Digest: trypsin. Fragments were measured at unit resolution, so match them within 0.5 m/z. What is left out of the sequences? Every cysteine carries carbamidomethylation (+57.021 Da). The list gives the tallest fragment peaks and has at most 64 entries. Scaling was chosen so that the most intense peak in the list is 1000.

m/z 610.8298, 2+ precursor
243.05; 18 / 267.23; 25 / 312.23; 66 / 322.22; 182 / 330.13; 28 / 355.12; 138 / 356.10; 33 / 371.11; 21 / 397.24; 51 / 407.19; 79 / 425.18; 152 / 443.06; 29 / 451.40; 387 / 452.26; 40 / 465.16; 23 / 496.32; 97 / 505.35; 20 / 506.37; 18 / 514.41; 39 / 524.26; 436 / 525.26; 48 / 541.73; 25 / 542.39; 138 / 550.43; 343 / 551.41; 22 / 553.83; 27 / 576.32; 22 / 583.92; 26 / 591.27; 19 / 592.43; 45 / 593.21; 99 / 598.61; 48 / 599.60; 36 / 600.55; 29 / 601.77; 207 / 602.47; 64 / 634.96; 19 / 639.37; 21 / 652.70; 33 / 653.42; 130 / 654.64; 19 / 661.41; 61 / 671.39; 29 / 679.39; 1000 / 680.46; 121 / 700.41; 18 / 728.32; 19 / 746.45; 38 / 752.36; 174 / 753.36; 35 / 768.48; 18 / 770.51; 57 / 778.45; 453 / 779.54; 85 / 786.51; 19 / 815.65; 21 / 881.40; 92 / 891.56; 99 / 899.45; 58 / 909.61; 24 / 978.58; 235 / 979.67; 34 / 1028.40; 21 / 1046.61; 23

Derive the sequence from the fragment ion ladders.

With m/z 610.8298 and charge 2+, the precursor has a neutral mass of 1219.645 Da.

In the y series, reading runs from the C-terminus and begins at water plus a proton (19.018):
y2 322.22: +303.20 = a gap that fits F + R, or M(+15.99) + R (order open)
y3 451.40: +129.18 = E
y4 550.43: +99.03 = V
y5 679.39: +128.96 = E
y6 778.45: +99.06 = V
y7 891.56: +113.11 = L/I
y8 978.58: +87.02 = S
Delta (MH+ - last y): 242.07 = a gap that fits E + L/I, or K/Q + N (order open)

b series from the N-terminal end, starting value H+ (1.007):
b? 330.13: +329.12 = a gap of unknown composition
b? 542.39: +212.26 = a gap that fits D + P, or L/I + V (order open)
b? 671.39: +129.00 = E
b? 770.51: +99.12 = V
b? 899.45: +128.94 = E
b? 1046.61: +147.16 = F
MH+ minus water minus the last b ion: 156.03 = R

So far the sequence reads [gap 242.07]SLVEVEFR, with masses in place of the unread parts. I and L are not distinguished.

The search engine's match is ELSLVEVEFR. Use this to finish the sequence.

The gap of 242.07 is EL, calculated 242.127.
Its calculated mass is 1219.645 Da, and the precursor gives 1219.645.

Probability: 0.99
Assignments: 312.23 = b3-H2O | 322.22 = y2 | 330.13 = b3 | 425.18 = b4-H2O | 451.40 = y3 | 452.26 = y3 iso1 | 514.41 = a5 | 542.39 = b5 | 550.43 = y4 | 551.41 = y4 iso1 | 601.77 = precursor-H2O^2+ | 653.42 = b6-H2O | 661.41 = y5-H2O | 671.39 = b6 | 679.39 = y5 | 680.46 = y5 iso1 | 752.36 = b7-H2O | 753.36 = b7-H2O iso1 | 770.51 = b7 | 778.45 = y6 | 779.54 = y6 iso1 | 881.40 = b8-H2O | 891.56 = y7 | 899.45 = b8 | 978.58 = y8 | 979.67 = y8 iso1 | 1046.61 = b9